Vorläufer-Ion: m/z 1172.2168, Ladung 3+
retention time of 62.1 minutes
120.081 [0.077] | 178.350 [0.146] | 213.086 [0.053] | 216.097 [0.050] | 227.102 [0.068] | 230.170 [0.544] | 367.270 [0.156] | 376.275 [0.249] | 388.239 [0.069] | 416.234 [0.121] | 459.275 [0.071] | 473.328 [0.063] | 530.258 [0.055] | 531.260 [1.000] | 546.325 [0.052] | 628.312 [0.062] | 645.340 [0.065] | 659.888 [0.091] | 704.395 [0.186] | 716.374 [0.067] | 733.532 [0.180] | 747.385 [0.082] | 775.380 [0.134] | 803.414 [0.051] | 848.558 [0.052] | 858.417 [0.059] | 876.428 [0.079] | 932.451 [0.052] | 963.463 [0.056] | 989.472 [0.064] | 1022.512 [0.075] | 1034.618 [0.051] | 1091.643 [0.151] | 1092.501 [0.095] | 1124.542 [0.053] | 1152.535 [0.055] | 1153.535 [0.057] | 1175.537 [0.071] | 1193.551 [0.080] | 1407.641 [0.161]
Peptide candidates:
1) [TMT6plex]-GEDPFTSETVDPEM[Oxidation]EGDDNLGGEDK[TMT6plex]K[TMT6plex] | 90%
Modified residues: a TMT 6/10/11-plex tag on the N-terminus, oxidation on M14, a TMT 6/10/11-plex tag on K25 and a TMT 6/10/11-plex tag on K26; Calculated monoisotopic mass: 3513.6550 Da; Error: -7.5 ppm; Explained intensity: 78%; Bond coverage: 15 of 25; Protein match: A-kinase anchor protein 8 (AKAP8, O43823); Precursor neutral mass: 3513.629 Da
Ions assigned: 120.081 (imm(F)) | 213.086 (int DP) | 227.102 (int PE) | 230.170 (intact tag) | 367.270 (y2++) | 376.275 (y1) | 388.239 (a2) | 416.234 (b2) | 531.260 (b3) | 546.325 (y6++) | 628.312 (b4) | 659.888 (y8++) | 733.532 (y2) | 747.385 (a5) | 775.380 (b5) | 848.558 (y3) | 858.417 (b6-H2O) | 876.428 (b6) | 932.451 (y13-H2O++) | 963.463 (b7) | 1034.618 (y5) | 1091.643 (y6) | 1092.501 (b8) | 1175.537 (b9-H2O) | 1193.551 (b9) | 1407.641 (b11)
Probably mixed in: [TMT6plex]-EGTQASEGYFSQSQEEEFAQSEEPC[Carbamidomethyl]AK[TMT6plex] (3+, m/z 1171.20): 645.340 (b4) | 704.395 (y4) | 716.374 (b5) | 989.472 (b8) | 1152.535 (b9)

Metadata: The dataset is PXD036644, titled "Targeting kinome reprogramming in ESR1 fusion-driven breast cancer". Species listed for the study: Homo sapiens and Mus musculus. Sample conditions: material: patient-derived xenograft tumor; clinical group: ER-positive breast cancer; fraction: 04. Proteolysis: trypsin. For these measurements the instrument was LTQ Orbitrap and fragmentation was done by HCD.